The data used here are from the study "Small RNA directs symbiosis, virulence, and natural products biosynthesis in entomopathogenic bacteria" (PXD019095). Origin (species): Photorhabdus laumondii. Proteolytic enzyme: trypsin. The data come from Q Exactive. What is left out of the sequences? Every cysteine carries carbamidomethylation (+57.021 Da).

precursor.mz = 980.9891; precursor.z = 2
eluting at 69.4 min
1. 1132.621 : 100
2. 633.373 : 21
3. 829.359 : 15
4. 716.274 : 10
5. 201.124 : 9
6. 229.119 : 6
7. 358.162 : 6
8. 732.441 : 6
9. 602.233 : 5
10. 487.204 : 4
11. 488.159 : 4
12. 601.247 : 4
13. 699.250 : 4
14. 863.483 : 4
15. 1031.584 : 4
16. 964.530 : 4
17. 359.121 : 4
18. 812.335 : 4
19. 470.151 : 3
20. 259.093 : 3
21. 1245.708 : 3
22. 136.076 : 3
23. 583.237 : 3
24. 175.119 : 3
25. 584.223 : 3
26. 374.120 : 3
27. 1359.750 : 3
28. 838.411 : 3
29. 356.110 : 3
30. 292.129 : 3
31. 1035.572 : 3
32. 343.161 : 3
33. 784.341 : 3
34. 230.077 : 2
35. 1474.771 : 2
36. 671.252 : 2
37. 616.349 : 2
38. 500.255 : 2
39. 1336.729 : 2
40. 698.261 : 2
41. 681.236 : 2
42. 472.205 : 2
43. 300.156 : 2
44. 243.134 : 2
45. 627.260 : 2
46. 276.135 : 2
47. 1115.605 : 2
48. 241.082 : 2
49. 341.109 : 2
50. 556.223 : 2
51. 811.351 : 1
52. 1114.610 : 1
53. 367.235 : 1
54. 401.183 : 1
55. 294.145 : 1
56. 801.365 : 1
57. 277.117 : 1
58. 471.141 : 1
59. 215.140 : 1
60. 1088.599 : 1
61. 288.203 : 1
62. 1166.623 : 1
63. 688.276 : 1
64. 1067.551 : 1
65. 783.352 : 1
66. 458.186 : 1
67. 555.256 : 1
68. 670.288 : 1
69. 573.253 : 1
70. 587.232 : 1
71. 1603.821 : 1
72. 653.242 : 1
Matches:
  DIEEDNIPATMVPTFLR, almost certain, 99%
Mods: none
Molecular formula: C86H137N21O29S
Precursor mass error: +1.3 ppm
Intensity explained: 82%
Bond coverage: 13 of 16
Measured neutral mass: 1959.964 Da
Residues the ladder does not order: D1-I2, P13-F15
Peak labels: 1132.621 [y10]; 633.373 [y5]; 829.359 [b7]; 716.274 [b6]; 201.124 [a2]; 229.119 [b2]; 358.162 [b3]; 732.441 [y6]; 602.233 [b5]; 487.204 [b4]; 488.159 [int EEDN]; 699.250 [b6-NH3]; 863.483 [y7]; 964.530 [y8]; 359.121 [int EDN]; 812.335 [b7-NH3]; 259.093 [int EE]; 1245.708 [y11]; 175.119 [y1]; 584.223 [b5-H2O]; 374.120 [int EED]; 1359.750 [y12]; 356.110 [int EED-H2O]; 1035.572 [y9]; 343.161 [int DNI]; 230.077 [int DN]; 1474.771 [y13]; 616.349 [y5-NH3]; 500.255 [int PATMV]; 698.261 [b6-H2O]; 472.205 [int EDNI]; 243.134 [int IE]; 1115.605 [y10-H2O isotope]; 241.082 [int EE-H2O]; 341.109 [int EDN-H2O]; 811.351 [b7-H2O]; 1114.610 [y10-H2O]; 401.183 [int PATM]; 801.365 [a7]; 215.140 [int IE-CO]; 288.203 [y2]; 688.276 [a6]; 1603.821 [y14]